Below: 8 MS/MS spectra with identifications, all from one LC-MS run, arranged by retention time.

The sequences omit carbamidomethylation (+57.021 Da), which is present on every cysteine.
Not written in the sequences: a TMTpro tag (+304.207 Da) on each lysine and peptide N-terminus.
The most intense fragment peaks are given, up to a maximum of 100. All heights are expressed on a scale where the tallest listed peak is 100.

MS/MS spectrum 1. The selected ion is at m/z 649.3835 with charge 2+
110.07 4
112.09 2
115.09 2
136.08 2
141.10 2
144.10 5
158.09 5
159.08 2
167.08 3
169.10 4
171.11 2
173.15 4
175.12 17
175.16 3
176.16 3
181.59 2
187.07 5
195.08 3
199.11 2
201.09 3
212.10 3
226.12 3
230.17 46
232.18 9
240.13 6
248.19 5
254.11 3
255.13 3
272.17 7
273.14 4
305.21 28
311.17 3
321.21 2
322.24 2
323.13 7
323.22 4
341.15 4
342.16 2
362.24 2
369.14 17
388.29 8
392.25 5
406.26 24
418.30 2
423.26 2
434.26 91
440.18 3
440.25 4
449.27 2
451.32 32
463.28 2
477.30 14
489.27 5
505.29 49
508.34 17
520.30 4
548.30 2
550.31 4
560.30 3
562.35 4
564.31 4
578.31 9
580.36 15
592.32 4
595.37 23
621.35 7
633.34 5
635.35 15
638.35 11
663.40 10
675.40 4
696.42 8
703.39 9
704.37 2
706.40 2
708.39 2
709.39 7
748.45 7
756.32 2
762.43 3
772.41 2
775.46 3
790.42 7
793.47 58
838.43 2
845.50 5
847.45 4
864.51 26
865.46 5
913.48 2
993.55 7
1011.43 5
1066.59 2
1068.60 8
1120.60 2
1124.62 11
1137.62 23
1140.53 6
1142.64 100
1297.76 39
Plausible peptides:
1. EAPTSGK | confident, 99%
Fragment annotation:
- 305.21: intact tag
- 406.26: a1
- 434.26: b1
- 451.32: y1
- 477.30: a2
- 505.29: b2
- 508.34: y2
- 595.37: y3
- 675.40: a4
- 696.42: y4
- 703.39: b4
- 762.43: a5
- 772.41: b5-H2O
- 775.46: y5-H2O
- 790.42: b5
- 793.47: y5
- 847.45: b6
- 864.51: y6
- 1297.76: precursor

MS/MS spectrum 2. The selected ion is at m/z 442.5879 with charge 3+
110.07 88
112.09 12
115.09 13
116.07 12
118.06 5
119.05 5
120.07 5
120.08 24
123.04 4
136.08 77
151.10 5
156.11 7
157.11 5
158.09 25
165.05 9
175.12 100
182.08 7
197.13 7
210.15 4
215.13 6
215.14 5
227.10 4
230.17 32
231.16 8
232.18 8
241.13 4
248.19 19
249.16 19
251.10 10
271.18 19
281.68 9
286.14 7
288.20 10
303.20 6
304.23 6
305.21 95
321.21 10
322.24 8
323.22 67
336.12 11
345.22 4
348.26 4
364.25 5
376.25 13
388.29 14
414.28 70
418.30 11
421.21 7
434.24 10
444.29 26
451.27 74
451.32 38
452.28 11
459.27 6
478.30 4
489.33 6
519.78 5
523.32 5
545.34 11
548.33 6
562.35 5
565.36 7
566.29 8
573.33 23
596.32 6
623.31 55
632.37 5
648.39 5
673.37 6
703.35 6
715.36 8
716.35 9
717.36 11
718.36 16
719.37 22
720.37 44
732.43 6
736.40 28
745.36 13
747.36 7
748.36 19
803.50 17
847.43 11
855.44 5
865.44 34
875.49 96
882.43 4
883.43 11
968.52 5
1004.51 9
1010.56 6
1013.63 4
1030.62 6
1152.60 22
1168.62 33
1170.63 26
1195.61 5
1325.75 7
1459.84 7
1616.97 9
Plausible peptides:
1. REIGDYIR | confident, 99%
Fragment annotation:
- 112.09: immonium R-NH3
- 136.08: immonium Y
- 157.11: y1-H2O
- 158.09: y1-NH3
- 175.12: y1
- 231.16: b1 2+
- 271.18: y2-NH3
- 286.14: internal IGD
- 288.20: y2
- 305.21: intact tag
- 336.12: internal GDY
- 434.24: y3-NH3
- 451.27: y3
- 519.78: b6 2+
- 566.29: y4
- 573.33: b2-NH3
- 623.31: y5
- 719.37: y6-NH3
- 736.40: y6
- 847.43: y7-H2O
- 865.44: y7
- 875.49: b5
- 1325.75: precursor

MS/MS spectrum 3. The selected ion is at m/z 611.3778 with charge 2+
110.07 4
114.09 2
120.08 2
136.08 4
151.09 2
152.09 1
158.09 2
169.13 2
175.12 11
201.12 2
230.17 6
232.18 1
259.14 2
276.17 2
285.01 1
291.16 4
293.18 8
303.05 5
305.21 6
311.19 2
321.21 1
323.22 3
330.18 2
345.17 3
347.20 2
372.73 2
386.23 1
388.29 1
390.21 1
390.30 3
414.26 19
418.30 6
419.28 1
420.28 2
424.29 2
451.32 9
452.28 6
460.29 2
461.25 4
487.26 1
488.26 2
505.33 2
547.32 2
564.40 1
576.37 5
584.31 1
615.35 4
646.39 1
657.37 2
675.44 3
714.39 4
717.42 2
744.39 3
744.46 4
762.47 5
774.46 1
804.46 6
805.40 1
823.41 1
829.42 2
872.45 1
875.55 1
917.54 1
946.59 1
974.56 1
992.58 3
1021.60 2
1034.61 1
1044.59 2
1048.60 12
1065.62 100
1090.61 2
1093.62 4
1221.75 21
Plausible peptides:
1. ISAVSLATR | confident, 99%
Fragment annotation:
- 158.09: y1-NH3
- 175.12: y1
- 259.14: y2-NH3
- 276.17: y2
- 305.21: intact tag
- 330.18: y3-NH3
- 347.20: y3
- 390.30: a1
- 418.30: b1
- 460.29: y4
- 505.33: b2
- 547.32: y5
- 576.37: b3
- 646.39: y6
- 675.44: b4
- 717.42: y7
- 744.46: b5-H2O
- 762.47: b5
- 804.46: y8
- 875.55: b6
- 946.59: b7
- 1221.75: precursor

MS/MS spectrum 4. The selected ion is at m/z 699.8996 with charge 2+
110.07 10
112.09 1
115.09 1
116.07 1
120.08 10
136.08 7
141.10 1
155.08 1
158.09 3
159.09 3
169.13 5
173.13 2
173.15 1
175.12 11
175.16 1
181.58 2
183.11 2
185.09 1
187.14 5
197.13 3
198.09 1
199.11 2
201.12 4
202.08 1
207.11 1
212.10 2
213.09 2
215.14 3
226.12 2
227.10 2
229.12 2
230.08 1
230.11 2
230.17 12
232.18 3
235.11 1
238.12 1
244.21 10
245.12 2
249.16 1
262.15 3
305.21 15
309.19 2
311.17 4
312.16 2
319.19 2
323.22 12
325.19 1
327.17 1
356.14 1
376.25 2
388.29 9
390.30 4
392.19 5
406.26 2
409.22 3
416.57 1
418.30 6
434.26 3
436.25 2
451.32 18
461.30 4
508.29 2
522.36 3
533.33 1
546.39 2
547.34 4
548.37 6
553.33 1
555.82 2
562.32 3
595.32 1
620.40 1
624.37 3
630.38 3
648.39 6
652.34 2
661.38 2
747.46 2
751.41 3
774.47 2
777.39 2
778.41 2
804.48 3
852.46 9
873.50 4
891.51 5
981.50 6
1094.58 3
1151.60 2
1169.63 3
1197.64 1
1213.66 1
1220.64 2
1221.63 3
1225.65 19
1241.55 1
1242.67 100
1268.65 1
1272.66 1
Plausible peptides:
1. LETVGSVFSR | confident, 99%
Fragment annotation:
- 112.09: immonium R-NH3
- 120.08: immonium F
- 158.09: y1-NH3
- 175.12: y1
- 245.12: y2-NH3
- 262.15: y2
- 305.21: intact tag
- 390.30: a1
- 392.19: y3-NH3
- 409.22: y3
- 418.30: b1
- 508.29: y4
- 547.34: b2
- 595.32: y5
- 620.40: a3
- 630.38: b3-H2O
- 648.39: b3
- 652.34: y6
- 747.46: b4
- 751.41: y7
- 804.48: b5
- 852.46: y8
- 873.50: b6-H2O
- 891.51: b6
- 981.50: y9

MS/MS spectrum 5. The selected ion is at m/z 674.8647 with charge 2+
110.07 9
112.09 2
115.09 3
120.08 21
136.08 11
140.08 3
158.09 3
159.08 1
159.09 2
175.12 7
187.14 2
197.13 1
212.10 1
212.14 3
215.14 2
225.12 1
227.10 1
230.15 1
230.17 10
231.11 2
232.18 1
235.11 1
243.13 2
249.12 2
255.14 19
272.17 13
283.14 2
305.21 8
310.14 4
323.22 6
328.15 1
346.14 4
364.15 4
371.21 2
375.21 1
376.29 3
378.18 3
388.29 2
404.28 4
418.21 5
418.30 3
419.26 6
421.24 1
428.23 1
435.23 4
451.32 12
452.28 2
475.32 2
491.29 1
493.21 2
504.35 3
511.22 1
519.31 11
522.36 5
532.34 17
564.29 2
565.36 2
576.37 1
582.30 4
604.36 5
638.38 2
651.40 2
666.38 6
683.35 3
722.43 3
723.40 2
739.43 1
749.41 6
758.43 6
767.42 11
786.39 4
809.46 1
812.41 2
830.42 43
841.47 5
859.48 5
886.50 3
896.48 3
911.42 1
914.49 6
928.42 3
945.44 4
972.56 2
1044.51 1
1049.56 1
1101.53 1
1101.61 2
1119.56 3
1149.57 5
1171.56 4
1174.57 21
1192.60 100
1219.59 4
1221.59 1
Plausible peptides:
1. VDFTFYPR | confident, 99%
Fragment annotation:
- 112.09: immonium R-NH3
- 120.08: immonium F
- 136.08: immonium Y
- 158.09: y1-NH3
- 175.12: y1
- 255.14: y2-NH3
- 272.17: y2
- 283.14: y4-NH3 2+
- 305.21: intact tag
- 346.14: internal DFT-H2O
- 364.15: internal DFT
- 376.29: a1
- 404.28: b1
- 418.21: y3-NH3
- 435.23: y3
- 511.22: internal DFTF
- 519.31: b2
- 564.29: y4-H2O
- 582.30: y4
- 638.38: a3
- 666.38: b3
- 683.35: y5
- 739.43: a4
- 749.41: b4-H2O
- 767.42: b4
- 812.41: y6-H2O
- 830.42: y6
- 886.50: a5
- 896.48: b5-H2O
- 914.49: b5
- 928.42: y7-NH3
- 945.44: y7

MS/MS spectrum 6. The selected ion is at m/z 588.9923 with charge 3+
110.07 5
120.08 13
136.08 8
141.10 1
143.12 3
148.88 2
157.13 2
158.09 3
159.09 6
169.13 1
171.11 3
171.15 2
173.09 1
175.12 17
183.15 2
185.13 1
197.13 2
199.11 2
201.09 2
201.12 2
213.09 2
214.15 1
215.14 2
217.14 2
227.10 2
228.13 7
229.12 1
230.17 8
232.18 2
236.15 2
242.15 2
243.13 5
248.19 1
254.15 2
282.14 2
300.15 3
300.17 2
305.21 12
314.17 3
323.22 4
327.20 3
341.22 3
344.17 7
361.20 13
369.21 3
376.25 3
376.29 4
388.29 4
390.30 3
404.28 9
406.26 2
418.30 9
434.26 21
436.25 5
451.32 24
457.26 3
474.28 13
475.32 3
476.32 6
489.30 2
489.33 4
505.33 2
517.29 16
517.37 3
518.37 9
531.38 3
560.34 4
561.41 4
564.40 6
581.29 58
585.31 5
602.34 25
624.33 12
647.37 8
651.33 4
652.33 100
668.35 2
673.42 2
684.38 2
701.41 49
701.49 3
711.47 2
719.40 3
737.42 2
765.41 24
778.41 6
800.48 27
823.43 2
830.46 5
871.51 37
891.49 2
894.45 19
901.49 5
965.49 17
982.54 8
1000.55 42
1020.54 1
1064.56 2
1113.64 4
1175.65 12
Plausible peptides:
1. EM(+15.99)ALEAVVQLWR | confident, 99%
Fragment annotation:
- 143.12: internal AV-CO
- 157.13: internal AL-CO
- 158.09: y1-NH3
- 159.09: immonium W
- 171.11: internal AV
- 173.09: internal EA-CO
- 175.12: y1
- 185.13: internal AL
- 201.09: internal EA
- 214.15: internal QL-CO
- 215.14: internal LE-CO
- 228.13: internal VQ
- 242.15: internal QL
- 243.13: internal LE
- 282.14: internal EAV-H2O
- 300.15: internal EAV
- 300.17: internal LW
- 305.21: intact tag
- 314.17: internal ALE
- 327.20: internal VVQ
- 341.22: internal VQL
- 344.17: y2-NH3
- 361.20: y2
- 406.26: a1
- 434.26: b1
- 457.26: y3-NH3
- 474.28: y3
- 517.29: b2-CH4SO
- 581.29: b2
- 585.31: y4-NH3
- 602.34: y4
- 624.33: a3
- 652.33: b3
- 684.38: y5-NH3
- 701.41: y5
- 737.42: a4
- 765.41: b4
- 800.48: y6
- 830.46: b5-CH4SO
- 871.51: y7
- 894.45: b5
- 901.49: b6-CH4SO
- 965.49: b6
- 982.54: y8-H2O
- 1000.55: y8
- 1064.56: b7
- 1113.64: y9

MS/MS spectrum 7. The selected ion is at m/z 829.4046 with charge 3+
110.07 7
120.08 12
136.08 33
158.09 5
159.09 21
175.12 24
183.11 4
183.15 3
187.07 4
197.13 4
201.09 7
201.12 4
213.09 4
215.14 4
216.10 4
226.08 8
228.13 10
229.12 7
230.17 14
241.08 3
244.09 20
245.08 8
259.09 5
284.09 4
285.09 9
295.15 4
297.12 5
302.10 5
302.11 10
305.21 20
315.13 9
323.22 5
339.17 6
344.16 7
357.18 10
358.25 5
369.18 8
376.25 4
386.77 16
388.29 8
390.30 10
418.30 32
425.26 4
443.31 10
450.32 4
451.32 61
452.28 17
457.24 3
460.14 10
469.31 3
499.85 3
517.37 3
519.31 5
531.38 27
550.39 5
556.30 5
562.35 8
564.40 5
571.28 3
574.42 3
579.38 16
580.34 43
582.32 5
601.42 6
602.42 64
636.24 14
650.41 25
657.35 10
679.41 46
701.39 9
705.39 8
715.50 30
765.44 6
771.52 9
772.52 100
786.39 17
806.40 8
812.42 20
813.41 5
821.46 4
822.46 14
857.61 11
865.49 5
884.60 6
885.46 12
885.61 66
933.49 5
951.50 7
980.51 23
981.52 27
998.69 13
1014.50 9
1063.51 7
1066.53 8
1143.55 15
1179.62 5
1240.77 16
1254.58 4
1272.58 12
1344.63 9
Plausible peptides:
1. FQVWDYAEEEVETMLHR | confident, 99%
Fragment annotation:
- 110.07: immonium H
- 120.08: immonium F
- 136.08: immonium Y
- 158.09: y1-NH3
- 159.09: immonium W
- 175.12: y1
- 295.15: y2-NH3
- 305.21: intact tag
- 425.26: y3
- 452.28: b1
- 556.30: y4
- 580.34: b2
- 657.35: y5
- 679.41: b3
- 786.39: y6
- 865.49: b4
- 885.46: y7
- 980.51: b5
- 981.52: b5 isotope
- 1014.50: y8
- 1143.55: y9
- 1254.58: y10-H2O
- 1272.58: y10

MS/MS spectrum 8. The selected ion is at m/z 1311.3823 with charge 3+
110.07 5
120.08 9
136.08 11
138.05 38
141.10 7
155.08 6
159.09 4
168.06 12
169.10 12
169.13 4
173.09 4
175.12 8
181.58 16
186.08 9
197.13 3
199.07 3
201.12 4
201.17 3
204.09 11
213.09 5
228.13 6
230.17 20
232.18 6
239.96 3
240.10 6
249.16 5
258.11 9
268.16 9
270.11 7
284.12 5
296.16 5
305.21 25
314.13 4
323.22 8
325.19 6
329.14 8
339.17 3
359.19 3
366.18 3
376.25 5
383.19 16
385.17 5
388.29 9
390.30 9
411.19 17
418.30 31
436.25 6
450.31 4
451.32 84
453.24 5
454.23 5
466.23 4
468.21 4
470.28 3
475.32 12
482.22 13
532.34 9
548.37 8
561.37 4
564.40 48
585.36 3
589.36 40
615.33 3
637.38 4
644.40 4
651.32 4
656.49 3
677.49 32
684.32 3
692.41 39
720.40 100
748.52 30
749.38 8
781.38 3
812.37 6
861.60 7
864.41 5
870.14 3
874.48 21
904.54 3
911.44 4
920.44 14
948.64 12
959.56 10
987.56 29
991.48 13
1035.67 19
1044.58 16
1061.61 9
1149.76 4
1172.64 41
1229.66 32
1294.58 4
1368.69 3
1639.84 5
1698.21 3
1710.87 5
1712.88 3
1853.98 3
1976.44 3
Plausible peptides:
1. LGGGMPGLGQGPPTDAPAVDTAEQVYISSLALLK | confident, 99%
Fragment annotation:
- 136.08: immonium Y
- 141.10: internal AP-CO
- 155.08: internal PG
- 169.10: internal AP
- 173.09: internal TA
- 201.12: internal IS
- 228.13: internal QV
- 240.10: internal EQ-H2O
- 258.11: internal EQ
- 268.16: internal PGL
- 284.12: internal DAP
- 296.16: internal PPT
- 305.21: intact tag
- 314.13: internal PTD
- 325.19: internal PGLG
- 329.14: internal AEQ
- 359.19: internal SSLA
- 383.19: internal PAVD
- 385.17: internal PTDA
- 390.30: a1
- 411.19: internal PPTD
- 418.30: b1
- 451.32: y1
- 453.24: internal PGLGQ
- 475.32: b2
- 482.22: internal PPTDA
- 532.34: b3
- 561.37: a4
- 564.40: y2
- 589.36: b4
- 677.49: y3
- 692.41: a5
- 720.40: b5
- 748.52: y4
- 861.60: y5
- 874.48: b7
- 948.64: y6
- 959.56: a8
- 987.56: b8
- 1035.67: y7
- 1044.58: b9
- 1172.64: b10
- 1229.66: b11
- 1639.84: b15
- 1710.87: b16

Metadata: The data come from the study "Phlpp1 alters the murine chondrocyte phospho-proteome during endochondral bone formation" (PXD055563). Sampled organism(s): Mus musculus. The sample: material: chondrocytes; extract: total protein (unenriched); fraction: 12. The digest was prepared with trypsin. The measurements were made on Orbitrap Fusion Lumos.